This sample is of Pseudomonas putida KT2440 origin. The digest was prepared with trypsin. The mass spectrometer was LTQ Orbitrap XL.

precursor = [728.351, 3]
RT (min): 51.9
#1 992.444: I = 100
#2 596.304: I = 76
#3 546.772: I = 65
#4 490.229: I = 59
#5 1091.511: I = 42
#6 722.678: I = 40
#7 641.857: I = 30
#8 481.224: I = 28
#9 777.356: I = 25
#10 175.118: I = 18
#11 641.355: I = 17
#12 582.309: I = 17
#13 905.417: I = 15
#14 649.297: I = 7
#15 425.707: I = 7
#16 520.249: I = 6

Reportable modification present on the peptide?
Yep: carbamidomethylation on C1.

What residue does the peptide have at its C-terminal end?
The residue is arginine (R).

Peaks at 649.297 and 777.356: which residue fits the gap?
The gap amounts to 128.059; the matching residue is glutamine (Q) at residue mass 128.059.

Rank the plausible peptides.
C[Carbamidomethyl]GHRPNKEIVSQQEMVDR
Chance of being right: 99%

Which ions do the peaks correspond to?
y1 175.118 | y4 520.249 | y5 649.297 | y6 777.356 | y7 905.417 | y8 992.444 | y9 1091.511 | b7++ 425.707 | b8++ 490.229 | b9++ 546.772 | b10++ 596.304 | b8-H2O++ 481.224 | prec-NH3+++ 722.678

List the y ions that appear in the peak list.
y1, y4, y5, y6, y7, y8 and y9.

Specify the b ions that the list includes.
b7, b8, b9 and b10.

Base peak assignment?
At m/z 992.444: y8, corresponding to the last 8 residues (SQQEMVDR), charge 1+.